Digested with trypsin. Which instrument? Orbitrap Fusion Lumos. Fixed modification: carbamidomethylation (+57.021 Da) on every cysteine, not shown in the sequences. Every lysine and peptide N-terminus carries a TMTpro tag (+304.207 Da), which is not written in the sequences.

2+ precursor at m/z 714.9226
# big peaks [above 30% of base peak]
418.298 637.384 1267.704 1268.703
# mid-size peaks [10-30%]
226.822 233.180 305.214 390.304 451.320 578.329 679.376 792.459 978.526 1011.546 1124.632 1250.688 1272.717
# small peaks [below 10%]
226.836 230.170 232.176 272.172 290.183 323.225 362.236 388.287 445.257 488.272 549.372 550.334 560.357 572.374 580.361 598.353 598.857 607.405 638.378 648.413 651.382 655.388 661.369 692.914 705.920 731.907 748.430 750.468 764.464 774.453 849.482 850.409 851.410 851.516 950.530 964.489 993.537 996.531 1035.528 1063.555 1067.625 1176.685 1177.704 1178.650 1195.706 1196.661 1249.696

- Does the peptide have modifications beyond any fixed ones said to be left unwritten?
  No, there is none to report.

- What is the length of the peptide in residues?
  It contains 7 residues.

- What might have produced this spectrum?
  ICTLGEK (confidence 99%)

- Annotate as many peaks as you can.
  305.214 → whole tag
390.304 → a1+
418.298 → b1+
451.320 → y1+
550.334 → a2+
578.329 → b2+
580.361 → y2+
637.384 → y3+
651.382 → a3+
661.369 → b3-H2O+
679.376 → b3+
705.920 → precursor-H2O++
750.468 → y4+
764.464 → a4+
774.453 → b4-H2O+
792.459 → b4+
849.482 → b5+
851.516 → y5+
950.530 → a6+
978.526 → b6+
993.537 → y6-H2O+
1011.546 → y6+

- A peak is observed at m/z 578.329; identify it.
  mz=578.329; ion=b2+; description=the first 2 residues (IC), charge 1+

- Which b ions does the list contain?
  b1, b2, b3, b4, b5 and b6.

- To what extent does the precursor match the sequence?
  The deviation from the calculated m/z of 714.9224 is +0.2 ppm.